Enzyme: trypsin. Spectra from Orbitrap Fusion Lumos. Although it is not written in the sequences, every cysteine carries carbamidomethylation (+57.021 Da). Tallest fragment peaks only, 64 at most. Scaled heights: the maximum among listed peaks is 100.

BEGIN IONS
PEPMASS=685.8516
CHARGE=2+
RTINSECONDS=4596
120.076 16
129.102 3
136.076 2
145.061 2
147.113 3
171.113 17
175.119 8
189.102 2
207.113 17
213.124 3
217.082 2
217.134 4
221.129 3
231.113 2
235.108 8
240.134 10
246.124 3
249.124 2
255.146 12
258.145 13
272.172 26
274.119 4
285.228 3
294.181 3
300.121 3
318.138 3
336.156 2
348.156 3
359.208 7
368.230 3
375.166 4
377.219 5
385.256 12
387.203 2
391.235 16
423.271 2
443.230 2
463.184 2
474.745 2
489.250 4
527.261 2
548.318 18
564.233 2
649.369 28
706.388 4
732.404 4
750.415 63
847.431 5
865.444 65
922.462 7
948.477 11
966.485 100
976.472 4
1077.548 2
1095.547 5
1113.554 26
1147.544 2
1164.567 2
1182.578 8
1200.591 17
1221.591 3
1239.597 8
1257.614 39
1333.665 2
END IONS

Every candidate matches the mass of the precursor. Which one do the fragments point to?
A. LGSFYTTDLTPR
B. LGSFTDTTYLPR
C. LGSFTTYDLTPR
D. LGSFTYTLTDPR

B. b and y ions matched to peaks: 8 for A, 13 for B, 9 for C and 10 for D.

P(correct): 99%
Ions assigned: 175.12 -> y1 | 272.17 -> y2 | 385.26 -> y3 | 548.32 -> y4 | 649.37 -> y5 | 750.42 -> y6 | 865.44 -> y7 | 966.49 -> y8 | 1113.55 -> y9 | 1200.59 -> y10 | 1257.61 -> y11 | 171.11 -> b2 | 258.15 -> b3 | 255.15 -> y2-17 | 368.23 -> y3-17 | 732.40 -> y6-18 | 847.43 -> y7-18 | 948.48 -> y8-18 | 474.75 -> y8-18(2+) | 1095.55 -> y9-18 | 1182.58 -> y10-18 | 1239.60 -> y11-18 | 240.13 -> b3-18 | 387.20 -> b4-18 | 145.06 -> GS internal | 207.11 -> SF-28 internal | 217.08 -> TD internal | 221.13 -> FT-28 internal | 231.11 -> FT-18 internal | 235.11 -> SF internal | 249.12 -> FT internal | 336.16 -> SFT internal | 136.08 -> imm(Y)